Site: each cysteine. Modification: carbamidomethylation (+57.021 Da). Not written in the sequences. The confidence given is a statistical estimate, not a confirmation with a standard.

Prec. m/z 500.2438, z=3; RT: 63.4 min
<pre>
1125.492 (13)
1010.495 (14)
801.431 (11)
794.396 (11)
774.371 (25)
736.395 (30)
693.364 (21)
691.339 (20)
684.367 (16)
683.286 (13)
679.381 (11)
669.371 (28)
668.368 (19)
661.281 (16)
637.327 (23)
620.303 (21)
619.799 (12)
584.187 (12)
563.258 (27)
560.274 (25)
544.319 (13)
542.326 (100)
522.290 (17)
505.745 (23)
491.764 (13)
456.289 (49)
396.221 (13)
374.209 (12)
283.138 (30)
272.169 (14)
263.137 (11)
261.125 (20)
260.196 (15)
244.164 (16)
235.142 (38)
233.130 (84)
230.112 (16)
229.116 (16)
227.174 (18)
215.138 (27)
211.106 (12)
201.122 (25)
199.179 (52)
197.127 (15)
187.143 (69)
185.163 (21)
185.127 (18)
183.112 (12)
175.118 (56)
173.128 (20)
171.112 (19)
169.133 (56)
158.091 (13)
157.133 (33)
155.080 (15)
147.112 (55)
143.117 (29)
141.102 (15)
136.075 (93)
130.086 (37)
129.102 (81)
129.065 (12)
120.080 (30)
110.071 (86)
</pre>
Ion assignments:
147.11 y1+
260.20 y2+
542.33 y5+
679.38 y6+
505.75 y9++
563.26 y10++
619.80 y11++
261.13 b2+
374.21 b3+
129.10 y1-H2O+
130.09 y1-NH3+
197.13 b2-CH4SO+
233.13 a2+
283.14 PGQ internal
396.22 PGQL internal
110.07 H immonium
Sequence: M(+15.99)LLDSEDHPGQLK
ID confidence: secure
Lower-ranked matches: none
Modifications: oxidation on M1; Elemental formula: C63H103N17O23S; Calculated mass: 1497.7133 Da; Mass error: -2.5 ppm; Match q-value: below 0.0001

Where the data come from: Sample from Mus musculus. The sample: treatment: proximity labeling with Lamp1 bait. Proteolysis was carried out with trypsin. Data were collected with HCD fragmentation on Q Exactive.